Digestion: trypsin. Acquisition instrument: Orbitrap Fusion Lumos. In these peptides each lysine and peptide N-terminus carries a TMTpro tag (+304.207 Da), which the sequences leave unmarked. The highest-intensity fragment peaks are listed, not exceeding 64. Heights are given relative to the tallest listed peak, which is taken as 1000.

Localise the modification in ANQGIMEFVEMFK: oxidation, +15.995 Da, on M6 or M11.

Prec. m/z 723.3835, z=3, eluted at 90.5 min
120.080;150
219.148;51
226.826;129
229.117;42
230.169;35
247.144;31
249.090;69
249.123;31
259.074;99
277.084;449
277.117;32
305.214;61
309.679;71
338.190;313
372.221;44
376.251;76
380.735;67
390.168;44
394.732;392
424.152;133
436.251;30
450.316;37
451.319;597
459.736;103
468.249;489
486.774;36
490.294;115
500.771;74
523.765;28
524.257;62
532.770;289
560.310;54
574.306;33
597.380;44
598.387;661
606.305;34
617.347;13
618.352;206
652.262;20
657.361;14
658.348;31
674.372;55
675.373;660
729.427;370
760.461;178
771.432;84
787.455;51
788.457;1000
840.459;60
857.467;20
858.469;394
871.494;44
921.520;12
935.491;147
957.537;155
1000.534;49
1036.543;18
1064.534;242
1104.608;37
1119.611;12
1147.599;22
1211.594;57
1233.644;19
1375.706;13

When tested against y3 at 729.427, y4 at 858.469 and b7 at 1064.534, the placement at M6 holds and the placement at M11 does not. The position is M6, as in ANQGIM(ox)EFVEMFK.

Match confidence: very high, 99%
Identified fragments: 120.080 [immonium F], 219.148 [int(FV-CO)], 229.117 [int(VE)], 247.144 [int(FV)], 249.090 [int(M(ox)E-CO)], 249.123 [int(EF-CO)], 259.074 [int(M(ox)E-H2O)], 277.084 [int(M(ox)E)], 277.117 [int(EF)], 305.214 [cleaved tag], 376.251 [b1], 390.168 [int(IM(ox)E)], 424.152 [int(M(ox)EF)], 451.319 [y1], 490.294 [b2], 598.387 [y2], 618.352 [b3], 657.361 [b4-H2O], 658.348 [b4-NH3], 675.373 [b4], 729.427 [y3], 760.461 [a5], 771.432 [b5-NH3], 788.457 [b5], 840.459 [y4-H2O], 858.469 [y4], 871.494 [b6-CH4SO], 935.491 [b6], 957.537 [y5], 1000.534 [b7-CH4SO], 1036.543 [a7], 1064.534 [b7], 1104.608 [y6], 1147.599 [b8-CH4SO], 1211.594 [b8], 1233.644 [y7], 1375.706 [b10-CH4SO]